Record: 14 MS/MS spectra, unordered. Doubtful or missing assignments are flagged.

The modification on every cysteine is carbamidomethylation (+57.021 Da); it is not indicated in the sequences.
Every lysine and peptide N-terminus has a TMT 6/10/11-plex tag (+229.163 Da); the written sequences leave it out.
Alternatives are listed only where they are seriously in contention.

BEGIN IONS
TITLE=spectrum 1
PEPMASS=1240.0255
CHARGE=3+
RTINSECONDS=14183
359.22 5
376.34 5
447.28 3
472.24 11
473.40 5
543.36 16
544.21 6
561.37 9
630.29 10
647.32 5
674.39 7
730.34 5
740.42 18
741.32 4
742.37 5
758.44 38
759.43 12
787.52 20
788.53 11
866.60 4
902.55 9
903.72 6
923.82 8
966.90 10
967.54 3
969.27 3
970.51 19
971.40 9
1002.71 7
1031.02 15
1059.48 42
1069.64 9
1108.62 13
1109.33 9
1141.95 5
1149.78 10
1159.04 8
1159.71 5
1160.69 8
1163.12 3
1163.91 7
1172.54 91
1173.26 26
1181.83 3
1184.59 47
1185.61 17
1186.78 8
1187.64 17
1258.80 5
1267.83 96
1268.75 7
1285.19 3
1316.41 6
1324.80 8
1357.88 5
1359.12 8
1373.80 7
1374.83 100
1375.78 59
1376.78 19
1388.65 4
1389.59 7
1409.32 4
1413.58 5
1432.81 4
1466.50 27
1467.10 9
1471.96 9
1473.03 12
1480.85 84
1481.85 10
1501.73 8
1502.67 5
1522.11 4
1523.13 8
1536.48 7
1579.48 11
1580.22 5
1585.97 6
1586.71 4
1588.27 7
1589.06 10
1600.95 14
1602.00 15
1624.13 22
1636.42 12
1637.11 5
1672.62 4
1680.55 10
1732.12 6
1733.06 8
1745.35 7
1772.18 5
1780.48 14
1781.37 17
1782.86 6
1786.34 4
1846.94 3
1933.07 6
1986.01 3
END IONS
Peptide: unknown
Precursor neutral mass: 3717.055 Da

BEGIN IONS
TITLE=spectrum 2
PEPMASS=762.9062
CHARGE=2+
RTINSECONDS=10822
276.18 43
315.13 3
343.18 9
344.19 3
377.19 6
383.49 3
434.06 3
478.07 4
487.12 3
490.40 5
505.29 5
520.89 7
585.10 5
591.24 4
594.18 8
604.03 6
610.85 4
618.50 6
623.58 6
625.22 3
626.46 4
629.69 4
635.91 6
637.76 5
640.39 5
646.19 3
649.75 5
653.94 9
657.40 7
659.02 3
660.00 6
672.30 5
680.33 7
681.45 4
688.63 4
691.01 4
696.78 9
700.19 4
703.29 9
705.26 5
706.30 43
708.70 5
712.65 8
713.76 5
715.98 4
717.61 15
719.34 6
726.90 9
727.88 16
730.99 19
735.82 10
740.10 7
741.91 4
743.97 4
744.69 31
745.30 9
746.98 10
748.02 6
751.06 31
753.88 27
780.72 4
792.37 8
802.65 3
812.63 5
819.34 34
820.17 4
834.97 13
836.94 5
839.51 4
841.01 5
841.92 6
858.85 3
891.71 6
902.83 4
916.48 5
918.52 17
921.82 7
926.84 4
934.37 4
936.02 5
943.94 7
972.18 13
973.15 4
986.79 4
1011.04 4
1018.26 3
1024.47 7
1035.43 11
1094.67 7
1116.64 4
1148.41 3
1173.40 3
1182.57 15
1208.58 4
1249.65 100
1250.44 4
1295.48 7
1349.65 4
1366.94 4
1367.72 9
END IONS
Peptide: IFTDLVSEDTR - confident, 99%
Explained intensity: 37%
Bond coverage: 7 of 10
Taxon: Rattus norvegicus
Precursor neutral mass: 1523.798 Da
Peptide ends: one end was not made by the enzyme
Assignments:
y2+	276.18
a1+	315.13
b1+	343.18
b2+	490.40
b3+	591.24
y6+	706.30
prec-H2O++	753.88
y7+	819.34
y7+ M+1	820.17
y8-H2O+	916.48
b6+	918.52
y8+	934.37
y9+	1035.43
b8-H2O+	1116.64
y10+	1182.57
b9+	1249.65

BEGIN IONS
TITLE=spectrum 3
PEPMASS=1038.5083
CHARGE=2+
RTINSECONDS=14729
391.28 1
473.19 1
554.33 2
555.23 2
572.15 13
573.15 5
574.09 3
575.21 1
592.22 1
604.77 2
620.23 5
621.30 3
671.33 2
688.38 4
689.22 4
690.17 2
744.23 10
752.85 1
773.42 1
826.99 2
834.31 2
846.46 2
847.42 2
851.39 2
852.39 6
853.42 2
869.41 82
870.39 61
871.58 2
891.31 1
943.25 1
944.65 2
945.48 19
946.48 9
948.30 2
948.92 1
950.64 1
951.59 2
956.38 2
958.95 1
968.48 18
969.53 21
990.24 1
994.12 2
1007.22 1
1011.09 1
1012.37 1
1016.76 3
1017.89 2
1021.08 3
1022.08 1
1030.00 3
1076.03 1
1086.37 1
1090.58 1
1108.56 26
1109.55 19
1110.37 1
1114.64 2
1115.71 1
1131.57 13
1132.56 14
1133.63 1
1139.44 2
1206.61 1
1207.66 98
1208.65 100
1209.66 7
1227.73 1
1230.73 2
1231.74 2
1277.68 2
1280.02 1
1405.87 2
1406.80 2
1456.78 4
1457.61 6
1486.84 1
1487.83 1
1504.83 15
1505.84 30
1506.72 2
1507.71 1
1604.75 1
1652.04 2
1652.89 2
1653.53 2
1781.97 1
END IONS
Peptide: DQFPEVYVPTVFENY - confident, 99%
Explained intensity: 51%
Bond coverage: 8 of 14
Precursor neutral mass: 2075.002 Da
Peptide ends: one end was not made by the enzyme
Assignments:
y4-H2O+	554.33
y4-NH3+	555.23
y4+	572.15
y4+ M+1	573.15
b3+	620.23
b3+ M+1	621.30
y5+	671.33
b5+	846.46
y7-H2O+	851.39
y7-NH3+	852.39
y7-NH3+ M+1	853.42
y7+	869.41
b6+	945.48
b6+ M+1	946.48
y8-NH3+	951.59
y8+	968.48
b7+	1108.56
b7+ M+1	1109.55
y9+	1131.57
b8+	1207.66
b10+	1405.87
b10+ M+1	1406.80
y12+	1456.78
b11+	1504.83
b12+	1652.04
b12+ M+1	1652.89

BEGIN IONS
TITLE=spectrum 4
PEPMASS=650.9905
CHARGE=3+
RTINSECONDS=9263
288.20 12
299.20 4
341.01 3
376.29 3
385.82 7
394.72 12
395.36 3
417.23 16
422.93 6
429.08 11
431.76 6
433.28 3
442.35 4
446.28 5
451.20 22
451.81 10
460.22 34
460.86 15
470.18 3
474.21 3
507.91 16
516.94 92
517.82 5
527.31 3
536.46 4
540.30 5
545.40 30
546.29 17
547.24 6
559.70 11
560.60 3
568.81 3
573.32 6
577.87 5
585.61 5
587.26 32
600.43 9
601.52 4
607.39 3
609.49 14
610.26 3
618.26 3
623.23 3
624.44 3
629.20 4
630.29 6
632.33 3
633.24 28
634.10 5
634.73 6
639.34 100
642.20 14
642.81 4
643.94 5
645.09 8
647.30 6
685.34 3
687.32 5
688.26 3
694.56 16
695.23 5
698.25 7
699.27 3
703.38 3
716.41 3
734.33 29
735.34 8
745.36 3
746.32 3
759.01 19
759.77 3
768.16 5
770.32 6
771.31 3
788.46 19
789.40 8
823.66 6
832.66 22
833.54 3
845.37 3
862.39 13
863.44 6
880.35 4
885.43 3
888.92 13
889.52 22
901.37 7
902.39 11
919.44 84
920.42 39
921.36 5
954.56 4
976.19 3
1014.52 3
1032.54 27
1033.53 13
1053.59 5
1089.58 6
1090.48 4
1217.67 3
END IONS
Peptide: N[Deamidated]EVNTMLGQSTEELR - fairly confident, 95%
Explained intensity: 55%
Bond coverage: 12 of 14
Precursor neutral mass: 1949.950 Da
Assignments:
y2+	288.20
b5++	394.72
y3+	417.23
y7++	431.76
a2+	446.28
y8++	460.22
b2+	474.21
b7-H2O++ or y9-H2O++	507.91
y9++ or b7++	516.94
b8++ or a3+	545.40
y4+	546.29
y4+ M+1	547.24
b3+	573.32
b9-H2O++	600.43
b9++	609.49
y5-NH3+	630.29
y11++	633.24
y5+	647.30
b4+	687.32
b4+ M+1	688.26
b11-H2O++	694.56
b11++	703.38
y6+	734.33
y6+ M+1	735.34
b12-H2O++	759.01
b5+	788.46
b5+ M+1	789.40
b13++	832.66
y7+	862.39
y7+ M+1	863.44
b14++	888.92
b6-NH3+ or y8-NH3+	902.39
y8+ or b6+	919.44
y9+ or b7+	1032.54
b8+	1089.58
b8+ M+1	1090.48
b9+	1217.67

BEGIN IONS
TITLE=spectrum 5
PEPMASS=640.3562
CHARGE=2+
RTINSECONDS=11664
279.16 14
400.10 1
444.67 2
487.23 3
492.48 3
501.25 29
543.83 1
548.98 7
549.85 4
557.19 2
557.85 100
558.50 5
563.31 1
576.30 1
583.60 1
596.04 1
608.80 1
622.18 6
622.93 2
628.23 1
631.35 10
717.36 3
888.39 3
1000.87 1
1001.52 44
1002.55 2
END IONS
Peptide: VASTENGIIF - confident, 99%
Explained intensity: 32%
Bond coverage: 4 of 9
Taxon: Rattus norvegicus
Precursor neutral mass: 1278.698 Da
Peptide ends: one end was not made by the enzyme
Assignments:
y2+	279.16
b3+	487.23
prec-H2O++	631.35
b5+	717.36
b7+	888.39
b8+	1001.52
b8+ M+1	1002.55

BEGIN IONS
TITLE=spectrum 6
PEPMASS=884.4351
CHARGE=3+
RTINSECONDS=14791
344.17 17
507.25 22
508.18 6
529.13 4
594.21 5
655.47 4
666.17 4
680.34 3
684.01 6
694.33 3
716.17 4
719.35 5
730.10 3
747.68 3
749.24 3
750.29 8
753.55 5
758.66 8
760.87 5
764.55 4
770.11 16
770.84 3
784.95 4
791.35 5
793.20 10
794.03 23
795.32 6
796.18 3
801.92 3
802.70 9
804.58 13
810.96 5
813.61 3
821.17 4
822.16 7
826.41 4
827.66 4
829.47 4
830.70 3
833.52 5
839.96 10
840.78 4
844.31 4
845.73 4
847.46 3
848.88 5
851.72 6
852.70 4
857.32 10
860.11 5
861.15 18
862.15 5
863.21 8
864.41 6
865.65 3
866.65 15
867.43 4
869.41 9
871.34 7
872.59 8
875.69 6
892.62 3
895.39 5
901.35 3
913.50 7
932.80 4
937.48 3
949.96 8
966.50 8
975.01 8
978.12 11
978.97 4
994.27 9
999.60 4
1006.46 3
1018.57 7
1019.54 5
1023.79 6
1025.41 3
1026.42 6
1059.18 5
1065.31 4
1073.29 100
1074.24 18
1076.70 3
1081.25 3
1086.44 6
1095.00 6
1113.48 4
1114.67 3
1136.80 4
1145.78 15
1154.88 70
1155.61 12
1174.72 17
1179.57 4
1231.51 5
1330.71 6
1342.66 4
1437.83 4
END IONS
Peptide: YFAGNLASGGAAGATSLCFVYPLD - fairly confident, 90%
Explained intensity: 39%
Bond coverage: 8 of 23
Precursor neutral mass: 2650.283 Da
Peptide ends: one end was not made by the enzyme
Assignments:
y3+	344.17
y4+	507.25
y4+ M+1	508.18
b15++	770.11
b16-H2O++	804.58
b17-H2O++	861.15
y7+	913.50
b7+	966.50
y8+	1026.42
b20++	1073.29
y9+	1113.48
y9+ M+1	1114.67
b21-H2O++	1145.78
b21++	1154.88
y12+	1342.66
b14+	1437.83

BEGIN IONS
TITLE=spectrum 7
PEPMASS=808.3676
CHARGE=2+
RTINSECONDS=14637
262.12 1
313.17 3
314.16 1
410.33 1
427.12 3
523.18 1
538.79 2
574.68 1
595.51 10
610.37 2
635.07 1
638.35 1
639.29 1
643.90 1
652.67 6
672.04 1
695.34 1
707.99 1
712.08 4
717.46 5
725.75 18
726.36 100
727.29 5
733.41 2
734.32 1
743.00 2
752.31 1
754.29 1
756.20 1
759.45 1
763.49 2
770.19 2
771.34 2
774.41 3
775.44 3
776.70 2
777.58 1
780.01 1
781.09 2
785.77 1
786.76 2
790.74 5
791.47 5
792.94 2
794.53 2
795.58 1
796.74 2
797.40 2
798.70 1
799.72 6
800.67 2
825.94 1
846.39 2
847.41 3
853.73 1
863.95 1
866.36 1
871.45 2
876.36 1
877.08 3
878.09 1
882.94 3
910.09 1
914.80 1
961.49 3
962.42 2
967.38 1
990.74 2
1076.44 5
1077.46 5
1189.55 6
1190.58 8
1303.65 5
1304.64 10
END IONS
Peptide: DASDDLDDLNFF - fairly confident, 90%
Explained intensity: 8%
Bond coverage: 5 of 11
Taxon: Rattus norvegicus
Precursor neutral mass: 1614.721 Da
Peptide ends: one end was not made by the enzyme
Assignments:
y2+	313.17
y3+	427.12
b6+	846.39
b7+	961.49
b8+	1076.44
b9+	1189.55
b10+	1303.65

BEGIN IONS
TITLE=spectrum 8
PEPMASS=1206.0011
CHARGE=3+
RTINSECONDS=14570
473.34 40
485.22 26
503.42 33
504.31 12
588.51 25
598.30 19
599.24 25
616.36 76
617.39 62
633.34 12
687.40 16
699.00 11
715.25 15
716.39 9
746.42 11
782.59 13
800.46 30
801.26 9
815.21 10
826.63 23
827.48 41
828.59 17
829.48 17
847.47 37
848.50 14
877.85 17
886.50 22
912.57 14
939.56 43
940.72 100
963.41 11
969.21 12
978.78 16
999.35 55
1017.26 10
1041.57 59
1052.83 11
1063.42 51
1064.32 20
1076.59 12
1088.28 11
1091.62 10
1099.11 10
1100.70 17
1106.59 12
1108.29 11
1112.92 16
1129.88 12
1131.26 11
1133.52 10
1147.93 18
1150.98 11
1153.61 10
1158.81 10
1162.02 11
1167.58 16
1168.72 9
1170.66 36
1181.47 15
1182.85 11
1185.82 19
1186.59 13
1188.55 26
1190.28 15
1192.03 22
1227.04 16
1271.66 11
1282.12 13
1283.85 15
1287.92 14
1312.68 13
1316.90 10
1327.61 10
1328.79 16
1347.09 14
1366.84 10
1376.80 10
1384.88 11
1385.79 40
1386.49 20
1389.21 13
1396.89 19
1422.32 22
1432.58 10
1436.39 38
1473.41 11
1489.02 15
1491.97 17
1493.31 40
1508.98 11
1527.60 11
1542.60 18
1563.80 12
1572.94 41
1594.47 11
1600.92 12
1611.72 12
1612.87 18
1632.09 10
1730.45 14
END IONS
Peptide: VSGELIGGLDIIKELEASEELDTICPK - confident, 99%
Explained intensity: 19%
Bond coverage: 10 of 26
Taxon: Rattus norvegicus
Precursor neutral mass: 3614.981 Da
Peptide ends: one end was not made by the enzyme
Assignments:
y2+ or b3+	473.34
y3-NH3+	616.36
y3+	633.34
b5+	715.25
b5+ M+1	716.39
y4+	746.42
y5-H2O+	829.48
y5+	847.47
y5+ M+1	848.50
b13++	877.85
b16++	1063.42
b10+	1170.66
b11+	1283.85
b12+	1396.89
y25++	1600.92

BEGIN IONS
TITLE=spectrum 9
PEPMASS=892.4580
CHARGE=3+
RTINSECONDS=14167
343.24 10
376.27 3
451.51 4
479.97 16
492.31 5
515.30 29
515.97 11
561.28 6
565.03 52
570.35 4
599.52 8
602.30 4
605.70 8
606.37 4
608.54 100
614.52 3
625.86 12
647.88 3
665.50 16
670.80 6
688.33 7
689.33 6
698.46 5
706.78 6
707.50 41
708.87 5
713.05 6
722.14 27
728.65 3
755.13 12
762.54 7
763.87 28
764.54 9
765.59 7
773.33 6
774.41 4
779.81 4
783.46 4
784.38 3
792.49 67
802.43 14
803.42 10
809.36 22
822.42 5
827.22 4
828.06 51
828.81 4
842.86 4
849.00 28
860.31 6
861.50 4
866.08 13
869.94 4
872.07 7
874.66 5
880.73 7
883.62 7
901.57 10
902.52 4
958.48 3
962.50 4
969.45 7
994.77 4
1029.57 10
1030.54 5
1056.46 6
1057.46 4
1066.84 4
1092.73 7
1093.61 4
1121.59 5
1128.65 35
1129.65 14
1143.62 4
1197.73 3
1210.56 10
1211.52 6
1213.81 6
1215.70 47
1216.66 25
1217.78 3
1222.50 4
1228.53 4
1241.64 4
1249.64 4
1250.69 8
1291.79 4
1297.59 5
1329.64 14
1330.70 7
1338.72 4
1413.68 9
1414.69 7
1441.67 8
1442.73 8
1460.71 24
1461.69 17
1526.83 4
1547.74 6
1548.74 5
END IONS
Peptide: EGSVSIVGAVSPPGGDFSDPVTSATL - fairly confident, 90%
Explained intensity: 40%
Bond coverage: 10 of 25
Taxon: Rattus norvegicus
Precursor neutral mass: 2674.352 Da
Peptide ends: one end was not made by the enzyme
Assignments:
b8++	479.97
y5+	492.31
b9++	515.30
b10++	565.03
b4+	602.30
b11++	608.54
y7+	688.33
b6+	802.43
y8+	803.42
b7+	901.57
b7+ M+1	902.52
b8+	958.48
b9+	1029.57
b9+ M+1	1030.54
b10+	1128.65
b10+ M+1	1129.65
b11-H2O+	1197.73
b11+	1215.70
b11+ M+1	1216.66
y15-H2O+	1442.73
y15+	1460.71
y15+ M+1	1461.69
y16+	1547.74
y16+ M+1	1548.74

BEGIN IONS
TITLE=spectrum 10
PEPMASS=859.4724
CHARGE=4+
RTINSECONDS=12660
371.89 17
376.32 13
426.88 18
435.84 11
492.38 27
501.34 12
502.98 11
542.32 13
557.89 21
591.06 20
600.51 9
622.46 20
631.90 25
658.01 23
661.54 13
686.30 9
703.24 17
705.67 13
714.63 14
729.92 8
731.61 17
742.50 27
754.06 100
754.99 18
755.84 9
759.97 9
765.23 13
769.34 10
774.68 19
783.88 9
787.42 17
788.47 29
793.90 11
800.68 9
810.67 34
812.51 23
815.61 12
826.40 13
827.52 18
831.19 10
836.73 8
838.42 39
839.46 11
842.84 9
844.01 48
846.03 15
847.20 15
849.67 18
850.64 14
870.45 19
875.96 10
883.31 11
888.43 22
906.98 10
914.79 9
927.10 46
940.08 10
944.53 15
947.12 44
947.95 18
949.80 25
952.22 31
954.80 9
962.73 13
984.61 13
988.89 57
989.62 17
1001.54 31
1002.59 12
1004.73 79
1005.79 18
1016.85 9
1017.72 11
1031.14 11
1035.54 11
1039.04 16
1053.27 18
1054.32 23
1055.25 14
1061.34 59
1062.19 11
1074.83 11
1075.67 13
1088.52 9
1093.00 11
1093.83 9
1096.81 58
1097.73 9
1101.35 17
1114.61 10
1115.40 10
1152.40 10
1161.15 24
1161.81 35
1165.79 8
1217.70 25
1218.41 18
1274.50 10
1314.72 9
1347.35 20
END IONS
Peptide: D[Dehydrated]GSASGTTLLEALDCILPPTRPTDKPLR - doubtful, 35% or DGS[Dehydrated]ASGTTLLEALDCILPPTRPTDKPLR - doubtful, 30% or DGSAS[Dehydrated]GTTLLEALDCILPPTRPTDKPLR - doubtful, 10% or DGSASGT[Dehydrated]TLLEALDCILPPTRPTDKPLR - doubtful, 5% or anything else - doubtful, 20%
The doubt is over which residue is modified.
Precursor neutral mass: 3433.860 Da
Assignments under the best match:
b4+	542.32
b6+	686.30
y4+	742.50
y11++	754.06
b7-H2O+	769.34
b7+	787.42
y12++	810.67
b8-H2O+	870.45
b8+	888.43
y14++	947.12
y25+++	988.89
b9+	1001.54
b9+ M+1	1002.59
y15++	1004.73
y16++	1061.34
y17++	1096.81
b10+	1114.61
y18++	1161.15
y19++	1217.70
y20++	1274.50
b12+	1314.72
b24++	1347.35

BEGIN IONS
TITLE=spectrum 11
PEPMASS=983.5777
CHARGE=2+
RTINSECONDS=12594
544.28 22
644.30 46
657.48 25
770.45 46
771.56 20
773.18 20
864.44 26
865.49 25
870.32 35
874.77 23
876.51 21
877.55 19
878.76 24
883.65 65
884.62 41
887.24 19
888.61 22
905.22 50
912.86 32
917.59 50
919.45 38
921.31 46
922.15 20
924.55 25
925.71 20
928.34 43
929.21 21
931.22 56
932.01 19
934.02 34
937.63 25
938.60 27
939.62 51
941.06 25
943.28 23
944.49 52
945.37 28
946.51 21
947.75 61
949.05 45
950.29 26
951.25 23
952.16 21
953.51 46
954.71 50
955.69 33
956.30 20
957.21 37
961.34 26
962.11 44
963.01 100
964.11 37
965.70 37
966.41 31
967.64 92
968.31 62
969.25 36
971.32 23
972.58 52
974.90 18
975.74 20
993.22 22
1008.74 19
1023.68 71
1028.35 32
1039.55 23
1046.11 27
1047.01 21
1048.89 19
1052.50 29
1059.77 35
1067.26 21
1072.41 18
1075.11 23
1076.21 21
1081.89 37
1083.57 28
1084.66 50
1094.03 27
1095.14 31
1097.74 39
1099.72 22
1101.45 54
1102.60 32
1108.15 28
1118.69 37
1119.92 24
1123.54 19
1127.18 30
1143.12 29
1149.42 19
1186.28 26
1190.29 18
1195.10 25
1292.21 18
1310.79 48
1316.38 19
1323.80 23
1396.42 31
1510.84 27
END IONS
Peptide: NLSILLVNPEGPTLTR - tentative, 40% or anything else - tentative, 60%
Precursor neutral mass: 1965.141 Da
Assignments:
b3+	544.28
y6+	644.30
b4+	657.48
b5+	770.45
b5+ M+1	771.56
y7+	773.18
y8+	870.32
b6+	883.65
b6+ M+1	884.62
y10+	1083.57

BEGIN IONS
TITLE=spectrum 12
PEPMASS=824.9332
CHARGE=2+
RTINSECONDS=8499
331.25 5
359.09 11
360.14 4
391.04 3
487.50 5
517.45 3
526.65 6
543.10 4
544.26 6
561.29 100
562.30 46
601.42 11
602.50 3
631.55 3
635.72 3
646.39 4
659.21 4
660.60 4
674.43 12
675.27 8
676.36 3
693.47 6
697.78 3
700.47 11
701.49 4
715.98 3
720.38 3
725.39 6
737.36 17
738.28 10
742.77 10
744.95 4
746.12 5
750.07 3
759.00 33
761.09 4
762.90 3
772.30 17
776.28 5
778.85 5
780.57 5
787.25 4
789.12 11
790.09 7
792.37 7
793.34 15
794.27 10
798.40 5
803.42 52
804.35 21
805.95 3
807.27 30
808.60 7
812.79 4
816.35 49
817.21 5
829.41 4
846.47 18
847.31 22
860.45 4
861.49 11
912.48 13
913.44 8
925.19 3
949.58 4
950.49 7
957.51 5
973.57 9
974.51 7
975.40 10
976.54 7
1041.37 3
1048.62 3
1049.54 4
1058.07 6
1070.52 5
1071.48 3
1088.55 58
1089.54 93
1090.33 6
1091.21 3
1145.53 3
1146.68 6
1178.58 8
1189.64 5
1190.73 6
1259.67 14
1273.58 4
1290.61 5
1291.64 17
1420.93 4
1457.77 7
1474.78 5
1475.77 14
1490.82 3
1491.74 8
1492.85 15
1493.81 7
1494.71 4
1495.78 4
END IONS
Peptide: ETTIQ[Deamidated]GLDGLSER - doubtful, 30% or anything else - leaning, 70%
Precursor neutral mass: 1647.852 Da
Assignments:
a1+	331.25
b1+	359.09
y5+ or b3+	561.29
a4+	646.39
b4+	674.43
y7-NH3+	772.30
b5+	803.42
b5+ M+1	804.35
prec-H2O++	816.35
y8-NH3+	829.41
y8+	846.47
b6+	860.45
y9-H2O+	957.51
b7+	973.57
y9+	975.40
y9+ M+1	976.54
y10+	1088.55
b9+	1145.53
y11+	1189.64
y12-NH3+	1273.58
y12+	1290.61
b12-NH3+	1457.77
b12+	1474.78

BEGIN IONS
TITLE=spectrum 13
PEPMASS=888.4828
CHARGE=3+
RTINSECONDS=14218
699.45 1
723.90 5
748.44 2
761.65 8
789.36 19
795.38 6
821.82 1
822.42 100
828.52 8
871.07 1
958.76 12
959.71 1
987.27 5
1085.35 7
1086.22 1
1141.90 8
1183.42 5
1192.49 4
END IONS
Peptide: DPQEPIMKEEIFGPVLTVY - fairly confident, 90%
Explained intensity: 24%
Bond coverage: 7 of 18
Precursor neutral mass: 2662.427 Da
Peptide ends: one end was not made by the enzyme
Assignments:
b4+	699.45
y7+	748.44
b10++	828.52
b12++	958.76
b13++	987.27
b15++	1085.35
b16++	1141.90
b17++	1192.49

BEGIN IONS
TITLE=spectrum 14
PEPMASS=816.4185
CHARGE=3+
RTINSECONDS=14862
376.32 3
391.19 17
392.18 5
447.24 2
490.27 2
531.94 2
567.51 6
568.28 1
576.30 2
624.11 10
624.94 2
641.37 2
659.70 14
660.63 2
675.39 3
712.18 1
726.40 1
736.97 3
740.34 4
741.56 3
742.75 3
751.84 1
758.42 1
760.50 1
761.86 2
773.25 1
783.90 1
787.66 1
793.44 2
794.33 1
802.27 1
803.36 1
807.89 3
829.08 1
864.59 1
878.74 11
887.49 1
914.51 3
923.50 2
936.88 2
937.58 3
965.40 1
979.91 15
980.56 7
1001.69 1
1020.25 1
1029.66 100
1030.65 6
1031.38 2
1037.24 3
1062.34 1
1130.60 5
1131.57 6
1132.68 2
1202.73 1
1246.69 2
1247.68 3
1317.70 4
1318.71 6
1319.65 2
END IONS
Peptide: VTMGGQCVALAPDDSLLVPAGF - fairly confident, 90%
Explained intensity: 25%
Bond coverage: 5 of 21
Taxon: Rattus norvegicus
Precursor neutral mass: 2446.234 Da
Peptide ends: one end was not made by the enzyme
Assignments:
y4+	391.19
y4+ M+1	392.18
b10++	624.11
b11++	659.70
b5+	675.39
b17++	979.91
y11+	1130.60
b10+	1246.69
b11+	1317.70

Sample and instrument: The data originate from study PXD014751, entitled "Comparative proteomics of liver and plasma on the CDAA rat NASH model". The sample analysed here came from Rattus norvegicus. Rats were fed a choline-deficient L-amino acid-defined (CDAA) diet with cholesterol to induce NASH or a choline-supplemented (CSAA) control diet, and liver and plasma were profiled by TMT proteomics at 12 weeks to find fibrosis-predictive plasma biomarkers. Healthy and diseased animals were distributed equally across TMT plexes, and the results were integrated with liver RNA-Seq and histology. Protein digestion was performed with trypsin. Recorded with CID fragmentation (instrument: Orbitrap Fusion Lumos). Expect fragment mass errors of up to 0.5 m/z.